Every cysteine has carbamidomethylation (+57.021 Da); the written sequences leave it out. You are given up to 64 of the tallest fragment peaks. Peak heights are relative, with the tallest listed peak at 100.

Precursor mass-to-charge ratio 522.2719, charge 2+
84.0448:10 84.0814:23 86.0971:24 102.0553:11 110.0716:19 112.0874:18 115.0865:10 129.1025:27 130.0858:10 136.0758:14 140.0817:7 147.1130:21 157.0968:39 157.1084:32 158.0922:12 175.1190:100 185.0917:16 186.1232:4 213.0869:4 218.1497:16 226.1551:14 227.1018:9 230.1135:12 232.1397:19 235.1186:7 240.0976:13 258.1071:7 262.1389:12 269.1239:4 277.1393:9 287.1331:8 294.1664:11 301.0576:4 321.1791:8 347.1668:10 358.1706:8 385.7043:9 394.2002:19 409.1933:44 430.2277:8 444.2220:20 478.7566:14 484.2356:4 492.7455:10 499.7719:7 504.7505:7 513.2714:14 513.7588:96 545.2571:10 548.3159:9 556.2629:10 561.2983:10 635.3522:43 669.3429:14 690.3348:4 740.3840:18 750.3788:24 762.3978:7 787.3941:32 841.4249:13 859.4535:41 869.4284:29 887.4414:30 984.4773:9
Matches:
1. RHDFGVNAK (prob. 99%)
Mods: none | Error: -1.5 ppm | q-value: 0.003 | Specificity: one end was not made by the enzyme | Order taken from the database: G5-N7
Fragment assignments:
mz,ion
84.08,Imm-K-NH3
110.07,Imm-H
112.09,Imm-R-NH3
129.10,y1-H2O
130.09,y1-NH3
147.11,y1
218.15,y2
277.14,b2-NH3
294.17,b2
409.19,b3
444.22,y8^2
513.27,p-H2O^2
513.76,p-NH3^2
556.26,b4
635.35,y6
750.38,y7
869.43,y8-H2O
887.44,y8

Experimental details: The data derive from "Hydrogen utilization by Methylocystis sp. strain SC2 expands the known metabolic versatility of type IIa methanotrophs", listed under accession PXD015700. Species of origin: Methylocystis hydrogenophila. Experimental condition: strain: SC2; material: cells. Proteins were proteolysed with trypsin. Spectra were acquired on Q Exactive.